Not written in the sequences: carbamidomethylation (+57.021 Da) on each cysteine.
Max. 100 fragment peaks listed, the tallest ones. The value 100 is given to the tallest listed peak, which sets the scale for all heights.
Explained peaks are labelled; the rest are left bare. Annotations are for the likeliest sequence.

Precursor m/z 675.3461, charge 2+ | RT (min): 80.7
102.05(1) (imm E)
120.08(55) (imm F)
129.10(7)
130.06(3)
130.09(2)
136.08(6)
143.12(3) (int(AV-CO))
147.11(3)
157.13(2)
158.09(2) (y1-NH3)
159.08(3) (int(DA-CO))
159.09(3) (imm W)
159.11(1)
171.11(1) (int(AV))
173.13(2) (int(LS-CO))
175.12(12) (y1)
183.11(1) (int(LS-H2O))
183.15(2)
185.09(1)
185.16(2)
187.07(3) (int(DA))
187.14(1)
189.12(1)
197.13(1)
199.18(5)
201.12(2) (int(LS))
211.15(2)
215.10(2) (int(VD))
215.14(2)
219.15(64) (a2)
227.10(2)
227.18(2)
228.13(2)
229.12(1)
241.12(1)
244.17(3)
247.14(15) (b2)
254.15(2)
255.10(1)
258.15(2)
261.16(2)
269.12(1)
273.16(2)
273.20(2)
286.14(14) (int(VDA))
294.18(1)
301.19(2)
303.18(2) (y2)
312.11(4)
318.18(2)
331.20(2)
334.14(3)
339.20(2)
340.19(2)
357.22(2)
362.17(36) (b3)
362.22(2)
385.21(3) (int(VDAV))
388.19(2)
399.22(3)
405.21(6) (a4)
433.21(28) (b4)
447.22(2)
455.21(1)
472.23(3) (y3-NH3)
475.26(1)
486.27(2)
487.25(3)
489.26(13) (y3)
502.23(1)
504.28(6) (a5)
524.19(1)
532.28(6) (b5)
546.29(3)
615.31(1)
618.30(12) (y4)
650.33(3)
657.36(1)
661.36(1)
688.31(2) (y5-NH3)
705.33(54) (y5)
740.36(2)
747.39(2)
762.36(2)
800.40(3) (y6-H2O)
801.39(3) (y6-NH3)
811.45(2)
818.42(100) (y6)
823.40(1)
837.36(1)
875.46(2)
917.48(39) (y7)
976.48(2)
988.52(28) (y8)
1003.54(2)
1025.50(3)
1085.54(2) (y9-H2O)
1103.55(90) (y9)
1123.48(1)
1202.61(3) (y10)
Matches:
1) FVDAVLSEWQR: almost certain, 99%
Backbone bonds with an ion: 10 of 10; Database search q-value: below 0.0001; Protein: Protein RETICULATA-RELATED 1, chloroplastic (KIW84_056920, A0A9D5ALS9); Taxon: Pisum sativum; Neutral mass: 1348.678 Da

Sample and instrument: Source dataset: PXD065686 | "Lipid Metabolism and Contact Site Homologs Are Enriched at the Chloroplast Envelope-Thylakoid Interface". Species of origin: Lathyrus oleraceus. Sample conditions: material: chloroplast membrane fraction; extract: sucrose gradient membrane fraction, in-gel tryptic digest. The sample was digested using trypsin. Spectra from Orbitrap Eclipse.